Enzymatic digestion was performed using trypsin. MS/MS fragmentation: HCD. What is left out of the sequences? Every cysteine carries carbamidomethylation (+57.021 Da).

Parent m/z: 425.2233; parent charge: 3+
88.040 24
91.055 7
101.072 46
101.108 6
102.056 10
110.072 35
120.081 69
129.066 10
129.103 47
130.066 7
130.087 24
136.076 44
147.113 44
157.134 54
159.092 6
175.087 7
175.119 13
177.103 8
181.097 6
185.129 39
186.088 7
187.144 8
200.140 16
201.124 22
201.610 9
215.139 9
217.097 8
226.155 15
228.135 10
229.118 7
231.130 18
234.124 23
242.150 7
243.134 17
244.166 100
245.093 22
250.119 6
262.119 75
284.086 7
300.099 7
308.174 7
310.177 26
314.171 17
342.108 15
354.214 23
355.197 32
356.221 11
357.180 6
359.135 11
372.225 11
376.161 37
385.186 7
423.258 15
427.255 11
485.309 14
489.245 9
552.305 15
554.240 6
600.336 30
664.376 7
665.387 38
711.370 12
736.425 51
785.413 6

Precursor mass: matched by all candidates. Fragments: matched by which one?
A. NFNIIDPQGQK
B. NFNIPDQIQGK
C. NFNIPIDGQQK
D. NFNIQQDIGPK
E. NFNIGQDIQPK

Answer: E
Matched b and y ion counts: 5 for A, 5 for B, 5 for C, 6 for D and 9 for E.

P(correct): 99%
Peak identities: Imm-D = 88.04 | Imm-Q = 101.07 | Imm-K = 101.11 | Imm-F = 120.08 | y1-H2O = 129.10 | y1-NH3 = 130.09 | y1 = 147.11 | y2-H2O = 226.16 | a2 = 234.12 | y2 = 244.17 | b2-NH3 = 245.09 | b2 = 262.12 | y3-H2O = 354.21 | y3-NH3 = 355.20 | int QDI = 357.18 | b3-NH3 = 359.14 | y3 = 372.23 | b3 = 376.16 | y4 = 485.31 | b4 = 489.25 | y5 = 600.34 | y6-NH3 = 711.37 | y7 = 785.41